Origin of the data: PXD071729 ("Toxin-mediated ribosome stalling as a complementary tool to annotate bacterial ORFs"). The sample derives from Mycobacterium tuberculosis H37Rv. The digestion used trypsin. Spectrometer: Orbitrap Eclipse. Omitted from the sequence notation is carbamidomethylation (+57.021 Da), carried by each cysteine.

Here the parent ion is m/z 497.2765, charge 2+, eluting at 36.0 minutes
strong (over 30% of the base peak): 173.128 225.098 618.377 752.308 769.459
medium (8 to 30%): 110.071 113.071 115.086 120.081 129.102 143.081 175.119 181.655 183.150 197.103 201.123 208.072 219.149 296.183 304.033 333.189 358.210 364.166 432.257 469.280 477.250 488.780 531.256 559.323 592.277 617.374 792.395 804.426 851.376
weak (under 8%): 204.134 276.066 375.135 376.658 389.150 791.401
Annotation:
| m/z | ion |
|---|---|
| 175.119 | y_1 |
| 559.323 | y_5 |
| 769.459 | y_7 |
| 225.098 | b_2 |
| 197.103 | a_2 |
| 110.071 | imm H |
Possible peptides:
  SHPIVAVDR: 0.90
PTMs: none | Calculated mass: 992.5403 Da | Mass error: -1.9 ppm | Backbone bonds with an ion: 3 of 8 | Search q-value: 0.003 | Taxon: Mycobacterium tuberculosis
Further peaks fit a co-eluting peptide: AAVCDICGK (2+), giving b_2 143.081, y_2 204.134, y_3 364.166, y_4 477.250, y_5 592.277, y_6 752.308, y_7 851.376